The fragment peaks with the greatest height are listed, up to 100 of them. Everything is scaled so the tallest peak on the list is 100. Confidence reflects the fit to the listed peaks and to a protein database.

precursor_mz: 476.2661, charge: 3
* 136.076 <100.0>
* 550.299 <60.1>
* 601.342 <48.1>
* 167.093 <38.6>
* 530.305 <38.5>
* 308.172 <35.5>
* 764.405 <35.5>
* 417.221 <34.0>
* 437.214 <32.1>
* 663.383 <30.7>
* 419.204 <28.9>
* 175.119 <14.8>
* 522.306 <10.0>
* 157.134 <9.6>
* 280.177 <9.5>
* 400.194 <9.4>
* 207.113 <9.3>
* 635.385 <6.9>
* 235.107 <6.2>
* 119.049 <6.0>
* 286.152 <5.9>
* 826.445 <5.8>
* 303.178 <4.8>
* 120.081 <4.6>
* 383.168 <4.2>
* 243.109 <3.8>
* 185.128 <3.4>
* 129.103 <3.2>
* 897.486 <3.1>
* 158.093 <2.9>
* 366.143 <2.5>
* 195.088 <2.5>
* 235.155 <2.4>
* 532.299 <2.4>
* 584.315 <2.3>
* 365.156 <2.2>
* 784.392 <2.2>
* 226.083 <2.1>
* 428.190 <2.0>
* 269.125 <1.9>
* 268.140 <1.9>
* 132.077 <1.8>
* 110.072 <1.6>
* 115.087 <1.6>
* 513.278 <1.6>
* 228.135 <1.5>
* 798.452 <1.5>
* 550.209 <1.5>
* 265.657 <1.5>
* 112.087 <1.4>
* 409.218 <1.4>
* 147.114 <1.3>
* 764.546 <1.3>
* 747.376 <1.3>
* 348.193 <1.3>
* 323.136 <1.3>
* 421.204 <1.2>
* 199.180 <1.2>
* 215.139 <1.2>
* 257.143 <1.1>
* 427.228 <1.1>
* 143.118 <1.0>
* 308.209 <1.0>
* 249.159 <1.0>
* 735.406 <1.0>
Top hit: H[+57.0215]LEIIYAINQR - 45% / [+57.0215]-HLEIIYAINQR - 40%
Observed mass: 1425.776 Da
Annotated peaks, assuming the first:
  136.076 immonium Y
  550.299 b4
  601.342 y5
  167.093 a1
  530.305 y4
  308.172 b2
  764.405 y6
  417.221 y3
  437.214 b3
  663.383 b5
  419.204 b3-18
  175.119 y1
  522.306 a4
  157.134 AI-28 internal
  280.177 a2
  400.194 y3-17
  207.113 YA-28 internal
  635.385 a5
  235.107 YA internal
  286.152 y2-17
  826.445 b6
  303.178 y2
  243.109 NQ internal
  185.128 AI internal
  897.486 b7
  158.093 y1-17
  584.315 y5-17
  110.072 immonium H
  513.278 y4-17
  228.135 IN internal
  798.452 a6
  265.657 y4^2+
  112.087 immonium R-17
  409.218 a3
  747.376 y6-17
  348.193 IYA internal
  257.143 y4-17^2+
  427.228 AINQ internal

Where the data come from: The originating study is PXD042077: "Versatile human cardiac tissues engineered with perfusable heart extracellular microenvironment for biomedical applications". The sample was obtained from Sus scrofa domesticus. Decellularized porcine heart extracellular matrix (HEM) hydrogel, used as a scaffold for engineered human cardiac tissues, was profiled by bottom-up proteomics. The design tests reproducibility across production batches from one donor (A#1–A#3) and across different donor hearts (A, B, C). Sample details: material: decellularized heart extracellular matrix hydrogel. Digestion enzyme: trypsin. The instrument in this experiment was Q Exactive HF; ions were fragmented by HCD.